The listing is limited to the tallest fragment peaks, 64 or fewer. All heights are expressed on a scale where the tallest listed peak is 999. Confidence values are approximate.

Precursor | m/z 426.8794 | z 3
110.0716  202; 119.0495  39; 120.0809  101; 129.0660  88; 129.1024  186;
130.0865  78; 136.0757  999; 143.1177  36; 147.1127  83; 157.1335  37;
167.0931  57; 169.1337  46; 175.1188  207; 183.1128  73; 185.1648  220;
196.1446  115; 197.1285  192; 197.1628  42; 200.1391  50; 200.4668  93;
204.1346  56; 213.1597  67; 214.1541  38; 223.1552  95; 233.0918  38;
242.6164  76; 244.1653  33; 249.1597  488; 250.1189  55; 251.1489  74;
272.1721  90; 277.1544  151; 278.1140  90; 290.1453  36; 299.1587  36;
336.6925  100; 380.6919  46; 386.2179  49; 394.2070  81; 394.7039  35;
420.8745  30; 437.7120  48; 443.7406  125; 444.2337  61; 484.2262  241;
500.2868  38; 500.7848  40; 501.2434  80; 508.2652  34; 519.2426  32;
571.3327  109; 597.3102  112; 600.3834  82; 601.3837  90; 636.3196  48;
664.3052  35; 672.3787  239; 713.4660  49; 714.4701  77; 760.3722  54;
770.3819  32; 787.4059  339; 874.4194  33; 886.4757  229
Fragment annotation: immonium H at 110.0716, immonium Y at 136.0757, y1 at 175.1188, a2 at 214.1541, y3 2+ at 242.6164, y2 at 290.1453, y4 2+ at 299.1587, y5 2+ at 380.6919, p-H2O 3+ at 420.8745, y6 2+ at 437.7120, y3 at 484.2262, b4-H2O at 501.2434, y7 2+ at 519.2426, y4 at 597.3102, b5-H2O at 664.3052, y5 at 760.3722, y6 at 874.4194
Candidate: QIYNYIH[Carbamidomethyl]DR (likely, 75%)
Observed mass: 1277.616 Da

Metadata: Species: Tenebrio molitor. Sample details: material: ovary; time: 1 days post-eclosion. Proteins were proteolysed with trypsin. Setup: Q Exactive HF, HCD.